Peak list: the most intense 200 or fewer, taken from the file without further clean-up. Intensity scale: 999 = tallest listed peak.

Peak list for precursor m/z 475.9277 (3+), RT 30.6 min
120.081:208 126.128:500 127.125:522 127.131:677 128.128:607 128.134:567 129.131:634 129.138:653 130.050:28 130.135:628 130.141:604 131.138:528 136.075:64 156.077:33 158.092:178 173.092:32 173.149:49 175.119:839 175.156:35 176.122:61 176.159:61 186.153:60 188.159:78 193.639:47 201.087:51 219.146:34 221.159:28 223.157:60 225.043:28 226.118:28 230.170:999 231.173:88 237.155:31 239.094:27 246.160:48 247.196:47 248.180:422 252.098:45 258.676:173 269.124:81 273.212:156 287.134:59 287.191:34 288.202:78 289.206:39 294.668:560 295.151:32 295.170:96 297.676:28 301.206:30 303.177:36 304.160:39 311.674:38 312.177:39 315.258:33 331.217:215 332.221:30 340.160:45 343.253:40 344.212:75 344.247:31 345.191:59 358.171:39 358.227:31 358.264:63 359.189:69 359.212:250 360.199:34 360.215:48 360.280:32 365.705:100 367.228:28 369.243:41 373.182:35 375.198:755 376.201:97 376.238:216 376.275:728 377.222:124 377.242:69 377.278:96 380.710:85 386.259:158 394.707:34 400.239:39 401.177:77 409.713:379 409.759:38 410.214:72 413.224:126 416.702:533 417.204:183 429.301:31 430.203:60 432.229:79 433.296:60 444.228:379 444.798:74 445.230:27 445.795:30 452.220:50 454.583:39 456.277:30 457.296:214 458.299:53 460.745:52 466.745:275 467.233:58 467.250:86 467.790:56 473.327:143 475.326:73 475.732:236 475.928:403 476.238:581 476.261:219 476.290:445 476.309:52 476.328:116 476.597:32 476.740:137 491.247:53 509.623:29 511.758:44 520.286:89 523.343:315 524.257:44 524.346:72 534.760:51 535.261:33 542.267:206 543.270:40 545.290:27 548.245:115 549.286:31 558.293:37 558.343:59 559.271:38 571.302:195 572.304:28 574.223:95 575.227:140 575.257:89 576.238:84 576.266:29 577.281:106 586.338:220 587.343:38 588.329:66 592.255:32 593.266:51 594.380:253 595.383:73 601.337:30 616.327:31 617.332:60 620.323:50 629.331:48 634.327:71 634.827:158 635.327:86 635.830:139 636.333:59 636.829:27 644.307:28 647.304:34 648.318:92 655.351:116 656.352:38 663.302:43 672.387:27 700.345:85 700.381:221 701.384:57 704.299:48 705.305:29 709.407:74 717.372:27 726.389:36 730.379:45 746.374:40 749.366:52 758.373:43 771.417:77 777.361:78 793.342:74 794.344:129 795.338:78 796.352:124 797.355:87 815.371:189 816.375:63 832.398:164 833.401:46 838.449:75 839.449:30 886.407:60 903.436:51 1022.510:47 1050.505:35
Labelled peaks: whole tag (230.170) | y_1 (376.275) | reporter (127.131) | reporter (129.138) | reporter (129.131) | reporter (130.135) | reporter (128.128) | reporter (130.141) | reporter (128.134) | b_3 2+ (294.668) | b_5 2+ (416.702) | reporter (131.138) | reporter (127.125) | reporter (126.128) | parent 3+ (475.928) | y_2 (523.343) | y_3 (594.380) | parent 3+ isotope (476.261) | immonium F (120.081) | b_3-NH3 (571.302) | b_5-NH3 (815.371) | b_5 2+ isotope (417.204) | b_5 (832.398) | b_3 2+ isotope (295.170) | y_1 isotope (377.278) | whole tag isotope (231.173) | b_4-NH3 (700.345) | y_5 (838.449) | y_4 (709.407) | y_3 isotope (595.383) | y_2 isotope (524.346) | b_4 2+ (359.189) | b_3 (588.329) | y_1-H2O (358.264) | b_5-NH3 isotope (816.375) | b_6-NH3 (886.407) | b_6 (903.436) | b_6 2+ (452.220) | b_1 2+ (193.639) | a_7 (1022.510) | b_5 isotope (833.401) | b_7 (1050.505) | b_2 2+ (237.155) | y_5 isotope (839.449) | b_2-NH3 (456.277) | b_3-NH3 isotope (572.304) | b_4 (717.372)
Rank 1: [+229.1629]-RSDEDAFK[+229.1629] [99%]
Molecular formula: C56[13C]8H102N14[15N]2O20 | Intensity explained: 46% | Bonds covered: 7 of 7 | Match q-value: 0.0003 | Protein's organism: Drosophila melanogaster | Observed mass: 1424.761 Da

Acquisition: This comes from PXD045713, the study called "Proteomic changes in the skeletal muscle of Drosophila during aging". Organism: Drosophila melanogaster. The sample: run type: fraction series; strain: w1118; material: thorax (skeletal muscle), male; mixed conditions: age 1 week and 8 weeks; fraction: 4. Digestion enzyme: trypsin. Setup: Orbitrap Fusion, HCD.